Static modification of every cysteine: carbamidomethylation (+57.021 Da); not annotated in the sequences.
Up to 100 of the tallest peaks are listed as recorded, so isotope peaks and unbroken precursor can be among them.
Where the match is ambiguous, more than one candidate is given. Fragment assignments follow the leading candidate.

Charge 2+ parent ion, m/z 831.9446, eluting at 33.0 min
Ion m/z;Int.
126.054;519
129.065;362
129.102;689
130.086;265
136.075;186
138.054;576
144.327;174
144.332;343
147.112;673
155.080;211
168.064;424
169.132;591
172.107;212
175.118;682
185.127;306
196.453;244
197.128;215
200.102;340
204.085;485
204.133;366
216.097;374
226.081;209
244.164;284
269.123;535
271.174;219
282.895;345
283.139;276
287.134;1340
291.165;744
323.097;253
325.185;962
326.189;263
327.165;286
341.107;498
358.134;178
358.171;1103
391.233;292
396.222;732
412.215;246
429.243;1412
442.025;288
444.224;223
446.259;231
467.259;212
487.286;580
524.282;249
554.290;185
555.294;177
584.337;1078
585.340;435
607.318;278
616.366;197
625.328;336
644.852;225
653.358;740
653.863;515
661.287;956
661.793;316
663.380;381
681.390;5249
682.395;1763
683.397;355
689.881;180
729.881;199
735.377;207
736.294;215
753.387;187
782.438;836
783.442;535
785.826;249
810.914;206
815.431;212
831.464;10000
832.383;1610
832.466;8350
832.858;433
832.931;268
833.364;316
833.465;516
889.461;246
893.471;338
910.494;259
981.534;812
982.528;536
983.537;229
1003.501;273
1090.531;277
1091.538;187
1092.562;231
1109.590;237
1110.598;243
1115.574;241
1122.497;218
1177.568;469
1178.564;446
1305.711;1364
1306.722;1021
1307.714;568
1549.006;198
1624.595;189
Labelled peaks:
147.112	y1 +K
204.133	y2 +G
291.165	y3 +S
487.286	y5 +PV
584.337	y6 +P
681.390	y7 +P
782.438	y8 +T
910.494	y9 +Q
981.534	y10 +A
1109.590	y11 +Q
1305.711	y13 +PV
653.358	y13++
287.134	b3 +ASQ
358.171	b4 +A
554.290	b6 +PV
753.387	b8 +QA
129.102	y1-H2O
130.086	y1-NH3
663.380	y7-H2O
893.471	y9-NH3
1092.562	y11-NH3
644.852	y13-NH3++
269.123	b3-H2O
735.377	b8-H2O
169.132	internal-PV-CO
172.107	internal-QA-CO
197.128	internal-PV
200.102	internal-QA
216.097	internal-SQ
325.185	internal-PVQ
327.165	internal-QTP
391.233	internal-PPPV
396.222	internal-QAPV
524.282	internal-PVQAQ
625.328	internal-PVQAQT
326.189	internal-PVQ M+1
585.340	y6 M+1
653.863	y13++ M+1
682.395	y7 M+1
683.397	y7 M+2
783.442	y8 M+1
1110.598	y11 M+1
1306.722	y13 M+1
1307.714	y13 M+2
Interpretation: ASQAPVQAQTPPPVSGK - confident, 99%
Mods: none; Elemental formula: C72H119N21O24; Precursor mass error: +0.6 ppm; Share of listed intensity explained: 43%; Bonds covered: 12 of 16; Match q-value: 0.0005; Protein's organism: Sparus aurata; Neutral mass: 1661.875 Da; Cleavage: one end was not made by the enzyme

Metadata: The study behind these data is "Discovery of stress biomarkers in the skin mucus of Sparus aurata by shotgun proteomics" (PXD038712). The biological source of the sample is Sparus aurata. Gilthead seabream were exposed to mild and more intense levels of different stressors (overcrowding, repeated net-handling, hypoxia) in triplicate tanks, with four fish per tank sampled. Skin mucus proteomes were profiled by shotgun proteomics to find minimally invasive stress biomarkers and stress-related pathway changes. The sample: material: skin mucus; treatment: hypoxia. Proteolysis: trypsin. Acquired on Q Exactive.